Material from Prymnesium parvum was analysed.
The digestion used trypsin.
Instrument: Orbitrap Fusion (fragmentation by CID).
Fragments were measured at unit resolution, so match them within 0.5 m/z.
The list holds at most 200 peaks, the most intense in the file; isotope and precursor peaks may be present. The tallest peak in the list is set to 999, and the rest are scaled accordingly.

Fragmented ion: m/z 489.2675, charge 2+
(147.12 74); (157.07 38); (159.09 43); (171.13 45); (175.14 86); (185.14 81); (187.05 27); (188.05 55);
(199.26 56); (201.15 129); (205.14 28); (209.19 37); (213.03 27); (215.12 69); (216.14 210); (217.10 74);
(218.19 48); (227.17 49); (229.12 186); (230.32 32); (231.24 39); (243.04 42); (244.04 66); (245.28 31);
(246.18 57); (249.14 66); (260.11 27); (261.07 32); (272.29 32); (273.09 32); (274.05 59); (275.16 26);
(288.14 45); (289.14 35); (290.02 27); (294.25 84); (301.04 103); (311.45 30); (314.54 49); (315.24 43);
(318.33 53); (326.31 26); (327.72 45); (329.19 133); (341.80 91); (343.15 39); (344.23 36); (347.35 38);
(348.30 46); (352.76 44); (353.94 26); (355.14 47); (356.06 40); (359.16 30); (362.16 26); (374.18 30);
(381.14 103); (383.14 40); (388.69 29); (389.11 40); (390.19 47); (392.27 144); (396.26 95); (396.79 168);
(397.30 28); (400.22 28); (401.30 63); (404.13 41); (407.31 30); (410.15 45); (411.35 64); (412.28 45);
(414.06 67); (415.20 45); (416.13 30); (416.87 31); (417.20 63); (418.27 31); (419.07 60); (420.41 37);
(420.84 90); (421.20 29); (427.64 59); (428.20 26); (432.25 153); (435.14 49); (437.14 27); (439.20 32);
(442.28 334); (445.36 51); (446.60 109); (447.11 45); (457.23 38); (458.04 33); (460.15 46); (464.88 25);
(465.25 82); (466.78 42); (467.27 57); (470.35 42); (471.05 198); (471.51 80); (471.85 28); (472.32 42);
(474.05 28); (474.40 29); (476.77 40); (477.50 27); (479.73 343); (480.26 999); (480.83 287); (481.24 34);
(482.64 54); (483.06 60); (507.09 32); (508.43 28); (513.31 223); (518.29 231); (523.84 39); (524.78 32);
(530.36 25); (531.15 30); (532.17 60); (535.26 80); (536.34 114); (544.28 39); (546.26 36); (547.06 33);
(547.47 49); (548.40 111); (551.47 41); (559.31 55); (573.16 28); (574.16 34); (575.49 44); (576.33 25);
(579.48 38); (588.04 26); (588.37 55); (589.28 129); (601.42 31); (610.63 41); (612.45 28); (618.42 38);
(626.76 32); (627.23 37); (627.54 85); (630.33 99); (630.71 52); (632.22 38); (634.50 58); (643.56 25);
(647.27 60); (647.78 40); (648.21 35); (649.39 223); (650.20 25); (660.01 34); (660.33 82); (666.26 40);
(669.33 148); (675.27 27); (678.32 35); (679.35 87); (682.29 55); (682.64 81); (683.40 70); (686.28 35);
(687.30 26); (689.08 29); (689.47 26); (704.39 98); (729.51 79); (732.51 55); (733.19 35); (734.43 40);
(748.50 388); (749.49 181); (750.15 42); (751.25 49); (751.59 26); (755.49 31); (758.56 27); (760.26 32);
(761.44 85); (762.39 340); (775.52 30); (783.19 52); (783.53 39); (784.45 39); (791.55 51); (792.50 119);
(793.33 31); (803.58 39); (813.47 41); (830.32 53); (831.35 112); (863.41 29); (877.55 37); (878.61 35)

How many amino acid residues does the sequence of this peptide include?
It has 8 residues.

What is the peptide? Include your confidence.
NTLLM(ox)LEK
Conf.: very strong
Could also be: none

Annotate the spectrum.
147.12: y1; 536.34: y4; 649.39: y5; 762.39: y6; 432.25: y7++; 216.14: b2; 329.19: b3; 442.28: b4; 589.28: b5; 831.35: b7; 518.29: y4-H2O; 813.47: b7-H2O; 480.26: p-H2O++; 650.20: y5 isotope

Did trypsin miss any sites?
The peptide contains none.

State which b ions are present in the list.
b2, b3, b4, b5 and b7.